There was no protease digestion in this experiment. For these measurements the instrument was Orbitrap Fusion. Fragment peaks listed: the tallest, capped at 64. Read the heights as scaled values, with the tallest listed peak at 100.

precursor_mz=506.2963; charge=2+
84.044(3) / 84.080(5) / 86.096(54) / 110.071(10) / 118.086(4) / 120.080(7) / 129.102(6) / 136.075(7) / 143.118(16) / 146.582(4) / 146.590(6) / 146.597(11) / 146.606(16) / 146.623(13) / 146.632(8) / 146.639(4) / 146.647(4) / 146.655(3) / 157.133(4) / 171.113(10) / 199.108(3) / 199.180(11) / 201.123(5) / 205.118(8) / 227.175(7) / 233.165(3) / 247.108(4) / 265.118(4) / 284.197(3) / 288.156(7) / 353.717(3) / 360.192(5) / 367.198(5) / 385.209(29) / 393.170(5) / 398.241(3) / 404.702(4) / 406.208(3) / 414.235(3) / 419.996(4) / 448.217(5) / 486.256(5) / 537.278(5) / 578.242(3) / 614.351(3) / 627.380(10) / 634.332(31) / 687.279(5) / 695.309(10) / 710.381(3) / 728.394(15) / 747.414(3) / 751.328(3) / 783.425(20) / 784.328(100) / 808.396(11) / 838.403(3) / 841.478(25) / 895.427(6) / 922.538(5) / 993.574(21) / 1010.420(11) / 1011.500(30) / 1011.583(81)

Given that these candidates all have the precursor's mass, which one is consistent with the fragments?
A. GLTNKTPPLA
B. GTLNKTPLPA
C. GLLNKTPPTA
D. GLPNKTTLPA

C

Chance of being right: 99%
Fragment assignments: 288.156 [y3] | 385.209 [y4] | 486.256 [y5] | 614.351 [y6] | 728.394 [y7] | 841.478 [y8] | 171.113 [b2] | 284.197 [b3] | 398.241 [b4] | 627.380 [b6] | 922.538 [b9] | 367.198 [y4-H2O] | 710.381 [y7-H2O] | 353.717 [b7-H2O^2+] | 143.118 [a2] | 1011.583 [precursor] | 84.080 [imm. K-NH3] | 86.096 [imm. L/I]